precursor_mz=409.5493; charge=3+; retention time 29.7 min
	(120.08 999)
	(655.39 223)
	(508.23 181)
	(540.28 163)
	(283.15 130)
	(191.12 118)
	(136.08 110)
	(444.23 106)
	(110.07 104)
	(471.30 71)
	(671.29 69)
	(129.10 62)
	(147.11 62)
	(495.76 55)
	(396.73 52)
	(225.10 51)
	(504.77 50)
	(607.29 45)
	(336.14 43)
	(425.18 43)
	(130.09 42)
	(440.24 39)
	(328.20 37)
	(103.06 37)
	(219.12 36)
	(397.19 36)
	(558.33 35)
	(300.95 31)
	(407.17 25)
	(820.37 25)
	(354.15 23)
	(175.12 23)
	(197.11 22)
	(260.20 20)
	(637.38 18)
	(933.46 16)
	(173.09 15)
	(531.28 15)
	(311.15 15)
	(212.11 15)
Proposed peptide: FAESHPSPNLK
Match confidence: 0.99
Calculated monoisotopic mass: 1225.6091 Da; Share of listed intensity explained: 74%; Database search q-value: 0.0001; Source protein: Alpha/beta hydrolase (CKN69_11045, A0A7Z8G432); Neutral mass: 1225.626 Da
Peak labels: 110.07 -> Imm-H; 120.08 -> Imm-F; 129.10 -> y1-H2O; 130.09 -> y1-NH3; 147.11 -> y1; 191.12 -> a2; 197.11 -> int SH-CO; 212.11 -> int PN; 219.12 -> b2; 225.10 -> int SH; 260.20 -> y2; 328.20 -> y6^2+; 336.14 -> int ESH-H2O; 354.15 -> int ESH; 396.73 -> y7^2+; 425.18 -> int AESH; 440.24 -> y8^2+; 471.30 -> y4; 495.76 -> y9-H2O^2+; 504.77 -> y9^2+; 531.28 -> y10-H2O^2+; 540.28 -> y10^2+; 558.33 -> y5; 637.38 -> y6-H2O; 655.39 -> y6

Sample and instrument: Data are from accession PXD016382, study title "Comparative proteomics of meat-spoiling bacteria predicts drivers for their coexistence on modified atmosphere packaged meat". Sample details: material: bacterial cells; medium: meat simulation medium; time: exponential growth phase. The proteins were cleaved with trypsin. Which instrument and fragmentation? Q Exactive HF-X and HCD.